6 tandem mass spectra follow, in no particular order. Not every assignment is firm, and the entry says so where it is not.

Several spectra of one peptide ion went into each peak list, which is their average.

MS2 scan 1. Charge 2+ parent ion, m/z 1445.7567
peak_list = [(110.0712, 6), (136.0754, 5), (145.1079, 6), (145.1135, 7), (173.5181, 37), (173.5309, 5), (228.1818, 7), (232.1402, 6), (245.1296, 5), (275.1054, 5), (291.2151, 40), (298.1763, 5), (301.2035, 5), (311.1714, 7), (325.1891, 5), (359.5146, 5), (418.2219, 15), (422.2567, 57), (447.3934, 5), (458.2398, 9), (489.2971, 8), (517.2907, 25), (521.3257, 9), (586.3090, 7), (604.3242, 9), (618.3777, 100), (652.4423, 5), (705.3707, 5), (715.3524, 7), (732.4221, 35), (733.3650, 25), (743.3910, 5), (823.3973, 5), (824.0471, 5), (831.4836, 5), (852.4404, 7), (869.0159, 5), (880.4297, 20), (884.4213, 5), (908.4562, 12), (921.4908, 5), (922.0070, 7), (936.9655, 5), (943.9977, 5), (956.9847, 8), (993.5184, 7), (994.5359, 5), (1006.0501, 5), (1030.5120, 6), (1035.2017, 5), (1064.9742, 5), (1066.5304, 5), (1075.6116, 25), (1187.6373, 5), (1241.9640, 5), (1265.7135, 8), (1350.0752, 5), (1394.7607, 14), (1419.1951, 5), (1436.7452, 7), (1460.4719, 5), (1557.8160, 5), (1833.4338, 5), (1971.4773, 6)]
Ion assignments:
136.0754 → imm(Y)
145.1079 → intact tag
232.1402 → b1
245.1296 → internal PF
291.2151 → y1
311.1714 → internal VNP
418.2219 → b2
422.2567 → y2
458.2398 → internal PFVN
489.2971 → a3
517.2907 → b3
521.3257 → y3
586.3090 → b4-H2O
604.3242 → b4
618.3777 → y4
705.3707 → a5
715.3524 → b5-H2O
732.4221 → y5
733.3650 → b5
831.4836 → y6
852.4404 → a6
880.4297 → b6
908.4562 → b12++
956.9847 → b13++
993.5184 → b7
994.5359 → b7 isotope
1006.0501 → y14++
1030.5120 → b14++
1075.6116 → y8
1265.7135 → b8
1394.7607 → b9
1436.7452 → p-H2O++
1557.8160 → b10
Top hit: [+144.1021]-SWVSEFLK[+144.1021]EYEEPFVNPVMK[+144.1021]
Reliability: 99%
PTMs: an iTRAQ 4-plex tag on the N-terminus, an iTRAQ 4-plex tag on K8 and an iTRAQ 4-plex tag on K20; Explained intensity: 72%

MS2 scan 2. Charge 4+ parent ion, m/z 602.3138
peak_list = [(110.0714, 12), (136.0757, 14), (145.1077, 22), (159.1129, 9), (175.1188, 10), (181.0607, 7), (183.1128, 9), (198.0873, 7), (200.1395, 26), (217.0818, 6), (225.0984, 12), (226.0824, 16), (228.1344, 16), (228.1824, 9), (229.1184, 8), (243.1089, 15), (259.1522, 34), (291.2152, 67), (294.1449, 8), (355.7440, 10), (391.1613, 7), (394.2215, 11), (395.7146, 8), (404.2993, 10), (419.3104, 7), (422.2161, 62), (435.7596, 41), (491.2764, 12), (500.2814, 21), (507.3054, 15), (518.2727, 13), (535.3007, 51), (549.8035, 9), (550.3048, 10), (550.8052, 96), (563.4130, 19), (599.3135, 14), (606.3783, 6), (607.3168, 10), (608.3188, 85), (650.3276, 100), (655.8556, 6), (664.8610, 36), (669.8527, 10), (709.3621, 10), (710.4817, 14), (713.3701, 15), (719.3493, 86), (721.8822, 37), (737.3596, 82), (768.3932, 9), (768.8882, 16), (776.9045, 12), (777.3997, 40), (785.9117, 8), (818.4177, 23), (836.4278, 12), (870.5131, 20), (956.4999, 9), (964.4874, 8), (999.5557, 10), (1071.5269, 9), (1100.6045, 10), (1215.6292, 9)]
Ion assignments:
136.0757 → imm(Y)
145.1077 → intact tag
200.1395 → internal VQ-CO
217.0818 → internal DT
228.1344 → internal VQ
229.1184 → internal LD
243.1089 → internal QN
259.1522 → b1
291.2152 → y1
355.7440 → y3++
394.2215 → a2
422.2161 → b2
435.7596 → y4++
491.2764 → y5-H2O++
500.2814 → y5++
507.3054 → a3
518.2727 → b3-NH3
535.3007 → b3
550.8052 → y6++
563.4130 → y2
599.3135 → y7-H2O++
608.3188 → y7++
650.3276 → b4
655.8556 → y8-H2O++
664.8610 → y8++
709.3621 → a5
710.4817 → y3
713.3701 → y9-NH3++
719.3493 → b5-H2O
721.8822 → y9++
737.3596 → b5
776.9045 → y10-H2O++
777.3997 → y10-NH3++
785.9117 → y10++
818.4177 → b6-H2O
836.4278 → b6
870.5131 → y4
964.4874 → b7
999.5557 → y5
1100.6045 → y6
1215.6292 → y7
Top hit: [+144.1021]-NYLDSVQNLDTEC[+57.0215]FK[+144.1021]K[+144.1021]
Reliability: 99%
PTMs: an iTRAQ 4-plex tag on the N-terminus, carbamidomethylation on C13, an iTRAQ 4-plex tag on K15 and an iTRAQ 4-plex tag on K16; Explained intensity: 85%

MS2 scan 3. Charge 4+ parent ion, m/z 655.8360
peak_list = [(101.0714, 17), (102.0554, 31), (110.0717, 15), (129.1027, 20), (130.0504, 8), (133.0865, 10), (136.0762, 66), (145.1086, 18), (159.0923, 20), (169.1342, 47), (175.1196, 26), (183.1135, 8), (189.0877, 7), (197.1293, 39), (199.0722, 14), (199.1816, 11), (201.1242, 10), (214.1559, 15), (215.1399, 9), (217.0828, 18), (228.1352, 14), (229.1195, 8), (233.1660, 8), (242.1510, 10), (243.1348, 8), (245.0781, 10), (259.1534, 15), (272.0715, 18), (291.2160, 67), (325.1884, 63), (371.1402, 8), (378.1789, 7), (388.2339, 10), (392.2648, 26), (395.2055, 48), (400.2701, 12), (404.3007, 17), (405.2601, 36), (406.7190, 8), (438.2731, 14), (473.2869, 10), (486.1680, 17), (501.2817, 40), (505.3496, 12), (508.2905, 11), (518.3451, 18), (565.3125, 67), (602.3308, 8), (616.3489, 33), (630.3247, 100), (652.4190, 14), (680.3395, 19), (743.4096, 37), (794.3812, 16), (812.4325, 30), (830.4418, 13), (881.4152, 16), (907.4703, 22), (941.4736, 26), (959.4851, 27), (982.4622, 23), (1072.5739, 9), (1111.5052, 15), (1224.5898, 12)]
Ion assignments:
101.0714 → imm(Q)
102.0554 → imm(E)
136.0762 → imm(Y)
145.1086 → intact tag
169.1342 → internal PV-CO
175.1196 → y1
183.1135 → internal IS-H2O
189.0877 → internal TS
197.1293 → internal PV
199.0722 → internal SE-H2O
201.1242 → internal IS
214.1559 → internal QL-CO
215.1399 → internal LE-CO
217.0828 → internal SE
228.1352 → internal VQ
242.1510 → internal QL
243.1348 → internal LE
259.1534 → b1
325.1884 → internal PVQ
378.1789 → y3-NH3
395.2055 → y3
438.2731 → internal IPVQ
473.2869 → a3
501.2817 → b3
508.2905 → y4
565.3125 → y5
602.3308 → a4
630.3247 → b4
680.3395 → y6
743.4096 → b5
794.3812 → y7
812.4325 → b6-H2O
830.4418 → b6
881.4152 → y8
941.4736 → b7-H2O
959.4851 → b7
982.4622 → y9
1072.5739 → b8
1111.5052 → y10
1224.5898 → y11
Top hit: [+144.1021]-NLEEISEIPVQLETSNDGIGYR
Reliability: 99%
PTMs: an iTRAQ 4-plex tag on the N-terminus; Explained intensity: 70%

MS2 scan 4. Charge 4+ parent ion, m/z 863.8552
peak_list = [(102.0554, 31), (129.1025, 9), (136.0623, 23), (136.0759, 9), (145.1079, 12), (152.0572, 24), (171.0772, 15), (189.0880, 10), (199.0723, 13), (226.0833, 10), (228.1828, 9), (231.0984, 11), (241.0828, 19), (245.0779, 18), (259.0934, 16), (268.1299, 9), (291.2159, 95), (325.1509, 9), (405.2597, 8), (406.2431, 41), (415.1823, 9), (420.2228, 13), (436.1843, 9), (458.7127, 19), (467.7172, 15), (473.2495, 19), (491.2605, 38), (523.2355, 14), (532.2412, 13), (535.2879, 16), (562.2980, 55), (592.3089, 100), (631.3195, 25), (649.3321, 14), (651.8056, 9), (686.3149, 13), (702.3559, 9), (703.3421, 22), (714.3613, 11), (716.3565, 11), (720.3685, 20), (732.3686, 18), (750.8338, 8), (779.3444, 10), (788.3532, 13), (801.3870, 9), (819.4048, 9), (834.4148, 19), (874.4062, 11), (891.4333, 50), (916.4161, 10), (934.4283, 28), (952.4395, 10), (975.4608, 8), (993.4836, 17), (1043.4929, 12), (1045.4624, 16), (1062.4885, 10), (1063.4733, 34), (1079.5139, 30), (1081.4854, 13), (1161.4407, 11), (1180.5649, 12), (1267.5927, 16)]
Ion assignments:
102.0554 → imm(E)
145.1079 → intact tag
171.0772 → internal TS-H2O
189.0880 → internal TS
231.0984 → internal TE
245.0779 → internal DE
291.2159 → y1
406.2431 → y2
420.2228 → b3
473.2495 → b4-H2O
491.2605 → b4
535.2879 → y3
562.2980 → b5
592.3089 → y4
631.3195 → b6-H2O
649.3321 → b6
702.3559 → y5-H2O
703.3421 → y5-NH3
720.3685 → y5
732.3686 → b7-H2O
819.4048 → b8-H3PO4
834.4148 → y6
874.4062 → y7-NH3
891.4333 → y7
934.4283 → b9-H3PO4
975.4608 → y8-NH3
1062.4885 → y9-NH3
1063.4733 → b10-H3PO4
1079.5139 → y9
1161.4407 → b10
1180.5649 → y10
1267.5927 → y11
Top hit: [+144.1021]-STSAASTS[+79.9663]DEISGSEGPS[+79.9663]TESTSTGNQGEDK[+144.1021]
Reliability: 30%
Other possibilities: [+144.1021]-STSAAST[+79.9663]SDEISGSEGPS[+79.9663]TESTSTGNQGEDK[+144.1021] (confidence 15%); [+144.1021]-STSAASTS[+79.9663]DEISGSEGPST[+79.9663]ESTSTGNQGEDK[+144.1021] (confidence 10%); [+144.1021]-STSAAST[+79.9663]SDEISGSEGPST[+79.9663]ESTSTGNQGEDK[+144.1021] (confidence 5%); another sequence or form (confidence 40%)

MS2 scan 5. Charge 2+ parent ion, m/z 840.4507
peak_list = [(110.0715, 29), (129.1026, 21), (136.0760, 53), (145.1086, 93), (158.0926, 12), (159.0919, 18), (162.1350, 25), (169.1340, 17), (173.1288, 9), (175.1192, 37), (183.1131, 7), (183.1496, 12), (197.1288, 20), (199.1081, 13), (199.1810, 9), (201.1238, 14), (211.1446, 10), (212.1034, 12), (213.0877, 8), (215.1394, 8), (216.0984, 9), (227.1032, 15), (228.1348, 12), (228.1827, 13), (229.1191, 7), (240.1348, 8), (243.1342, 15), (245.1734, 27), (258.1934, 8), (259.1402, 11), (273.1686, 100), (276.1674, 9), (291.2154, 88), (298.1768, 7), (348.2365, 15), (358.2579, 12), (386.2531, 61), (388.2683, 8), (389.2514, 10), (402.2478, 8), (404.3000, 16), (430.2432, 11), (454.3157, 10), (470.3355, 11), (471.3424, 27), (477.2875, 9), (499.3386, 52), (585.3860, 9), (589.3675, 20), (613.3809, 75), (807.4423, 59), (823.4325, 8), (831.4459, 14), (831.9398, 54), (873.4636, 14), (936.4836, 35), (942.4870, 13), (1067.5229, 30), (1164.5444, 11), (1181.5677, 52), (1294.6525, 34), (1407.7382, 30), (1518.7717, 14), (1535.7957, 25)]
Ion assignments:
145.1086 → intact tag
158.0926 → y1-NH3
173.1288 → internal IS-CO
175.1192 → y1
183.1131 → internal IS-H2O
197.1288 → internal LT-H2O
201.1238 → internal IS
215.1394 → internal LT
228.1348 → internal LN
245.1734 → a1
259.1402 → y2-NH3
273.1686 → b1
276.1674 → y2
358.2579 → a2
386.2531 → b2
389.2514 → y3
471.3424 → a3
499.3386 → b3
585.3860 → a4
589.3675 → y5
613.3809 → b4
807.4423 → y7
831.4459 → p-H2O++
831.9398 → p-NH3++
873.4636 → b6
936.4836 → y8
942.4870 → b7-H2O
1067.5229 → y9
1164.5444 → y10-NH3
1181.5677 → y10
1294.6525 → y11
1407.7382 → y12
Top hit: [+144.1021]-QLLNMESMISLTR
Reliability: 99%
PTMs: an iTRAQ 4-plex tag on the N-terminus; Explained intensity: 65%

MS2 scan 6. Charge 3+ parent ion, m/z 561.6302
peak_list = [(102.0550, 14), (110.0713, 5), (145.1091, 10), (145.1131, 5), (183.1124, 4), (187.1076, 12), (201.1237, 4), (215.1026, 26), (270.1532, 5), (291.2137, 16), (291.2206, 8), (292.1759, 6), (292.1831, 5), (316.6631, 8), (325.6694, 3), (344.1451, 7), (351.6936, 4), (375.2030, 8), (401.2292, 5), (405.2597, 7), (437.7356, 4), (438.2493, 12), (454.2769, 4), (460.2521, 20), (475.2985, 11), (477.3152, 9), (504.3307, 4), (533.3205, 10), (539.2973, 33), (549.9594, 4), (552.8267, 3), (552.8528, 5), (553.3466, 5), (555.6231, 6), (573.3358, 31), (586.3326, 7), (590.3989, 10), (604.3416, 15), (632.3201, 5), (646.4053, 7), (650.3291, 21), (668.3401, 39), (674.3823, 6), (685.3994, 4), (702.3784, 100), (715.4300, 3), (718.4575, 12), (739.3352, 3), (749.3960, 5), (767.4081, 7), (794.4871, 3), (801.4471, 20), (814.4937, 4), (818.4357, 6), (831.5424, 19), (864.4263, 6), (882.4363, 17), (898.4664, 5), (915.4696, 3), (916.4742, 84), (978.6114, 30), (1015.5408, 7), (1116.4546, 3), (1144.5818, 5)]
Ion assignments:
102.0550 → imm(E)
145.1091 → intact tag
187.1076 → internal VD-CO
215.1026 → internal VD
270.1532 → y3++
291.2137 → y1
325.6694 → y4-H2O++
344.1451 → internal EVD
375.2030 → y5-H2O++
438.2493 → y2
460.2521 → b3
475.2985 → y3-CH4SO
539.2973 → y3
555.6231 → p-H2O+++
573.3358 → b4
604.3416 → y4-CH4SO
650.3291 → y4-H2O
668.3401 → y4
674.3823 → a5
702.3784 → b5
749.3960 → y5-H2O
767.4081 → y5
801.4471 → b6
818.4357 → y6-CH4SO
864.4263 → y6-H2O
882.4363 → y6
898.4664 → b7-H2O
916.4742 → b7
1015.5408 → b8
1144.5818 → b9
Top hit: [+144.1021]-SLDLEVDVETM[+15.9949]K[+144.1021]
Reliability: 99%
PTMs: an iTRAQ 4-plex tag on the N-terminus, oxidation on M11 and an iTRAQ 4-plex tag on K12; Explained intensity: 72%

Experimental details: Sample from Plasmodium falciparum. Fragmentation | HCD.